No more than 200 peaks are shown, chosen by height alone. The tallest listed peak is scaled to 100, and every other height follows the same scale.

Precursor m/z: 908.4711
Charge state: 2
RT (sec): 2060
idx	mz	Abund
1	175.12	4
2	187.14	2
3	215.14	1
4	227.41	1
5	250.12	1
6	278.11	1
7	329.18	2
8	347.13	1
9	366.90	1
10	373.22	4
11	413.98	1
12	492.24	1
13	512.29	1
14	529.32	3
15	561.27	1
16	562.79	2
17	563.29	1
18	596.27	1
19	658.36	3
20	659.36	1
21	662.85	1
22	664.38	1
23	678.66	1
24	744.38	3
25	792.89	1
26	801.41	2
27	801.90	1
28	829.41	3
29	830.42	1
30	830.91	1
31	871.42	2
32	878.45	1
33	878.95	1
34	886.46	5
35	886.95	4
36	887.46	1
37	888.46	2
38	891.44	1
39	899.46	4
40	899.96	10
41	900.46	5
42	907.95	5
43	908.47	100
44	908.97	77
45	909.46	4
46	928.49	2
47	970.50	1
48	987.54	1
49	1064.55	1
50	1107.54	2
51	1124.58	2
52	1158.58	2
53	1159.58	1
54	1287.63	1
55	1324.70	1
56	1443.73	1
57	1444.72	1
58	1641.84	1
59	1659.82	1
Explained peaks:
175.12: y1
373.22: y3
529.32: y4
658.36: y5
888.46: y7
1124.58: y9
562.79: y9^2
1324.70: y11
662.85: y11^2
744.38: y12^2
801.41: y13^2
215.14: b2
329.18: b3
492.24: b4
829.41: b7
928.49: b8
1158.58: b10
1287.63: b11
1443.73: b12
1641.84: b14
512.29: y4-NH3
871.42: y7-NH3
970.50: y8-NH3
1107.54: y9-NH3
792.89: y13-NH3^2
561.27: b5-H2O
187.14: a2
899.46: prec-H2O^2
899.96: prec-NH3^2
908.47: prec^2
250.12: int NY-CO
278.11: int NY
563.29: y9^2 M+1
659.36: y5 M+1
830.42: b7 M+1
900.46: prec-NH3^2 M+1
908.97: prec^2 M+1
Candidate: TINYSIHVTEERPTR (99%)
Chemical formula: C78H126N24O26 | Calculated mass: 1814.9275 Da | Mass error: +0.1 ppm | Matched intensity: 89% | Backbone bonds with an ion: 10 of 14 | Residues the ladder does not order: T1-I2, S5-I6, T9-E10, P13-T14

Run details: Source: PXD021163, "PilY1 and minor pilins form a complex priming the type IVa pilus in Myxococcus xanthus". The sample is from Myxococcus xanthus DK 1622. Recorded for this sample: strain: DK1622 derivative. Cleavage enzyme: trypsin. The experiment used Q Exactive as its mass spectrometer.